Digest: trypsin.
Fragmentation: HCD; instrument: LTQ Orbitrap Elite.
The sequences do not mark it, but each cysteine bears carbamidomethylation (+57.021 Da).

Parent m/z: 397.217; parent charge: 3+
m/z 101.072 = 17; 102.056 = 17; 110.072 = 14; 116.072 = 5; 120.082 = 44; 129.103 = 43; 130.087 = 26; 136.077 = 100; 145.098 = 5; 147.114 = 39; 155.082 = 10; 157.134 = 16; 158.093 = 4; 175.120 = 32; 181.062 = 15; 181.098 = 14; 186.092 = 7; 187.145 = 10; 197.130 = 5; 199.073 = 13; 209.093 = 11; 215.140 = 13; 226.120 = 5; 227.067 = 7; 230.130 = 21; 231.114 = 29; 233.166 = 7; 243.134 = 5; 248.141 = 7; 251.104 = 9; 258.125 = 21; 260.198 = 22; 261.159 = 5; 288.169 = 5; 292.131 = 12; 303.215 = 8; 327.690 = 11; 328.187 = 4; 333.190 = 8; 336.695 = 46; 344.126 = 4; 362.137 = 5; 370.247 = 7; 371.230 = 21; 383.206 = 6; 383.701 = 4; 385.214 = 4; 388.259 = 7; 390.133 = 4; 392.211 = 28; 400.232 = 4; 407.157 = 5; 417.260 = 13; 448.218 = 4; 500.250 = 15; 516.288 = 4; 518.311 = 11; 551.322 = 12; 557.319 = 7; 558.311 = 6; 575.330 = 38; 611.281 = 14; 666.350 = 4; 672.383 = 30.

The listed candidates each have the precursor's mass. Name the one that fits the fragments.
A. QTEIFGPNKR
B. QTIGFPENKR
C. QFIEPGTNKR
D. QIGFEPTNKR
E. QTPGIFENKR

C - QFIEPGTNKR. How many b and y ions match? 3 for A, 3 for B, 8 for C, 4 for D and 3 for E.

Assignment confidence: confident, 99%
Fragment annotation: 101.072 = a1 | 102.056 = imm. E | 120.082 = imm. F | 158.093 = y1-NH3 | 175.120 = y1 | 248.141 = a2 | 258.125 = b2-H2O | 288.169 = y5^2 | 303.215 = y2 | 327.690 = y6-H2O^2 | 336.695 = y6^2 | 392.211 = y7-H2O^2 | 400.232 = y3-NH3 | 417.260 = y3 | 500.250 = b4-H2O | 518.311 = y4 | 557.319 = y5-H2O | 575.330 = y5 | 672.383 = y6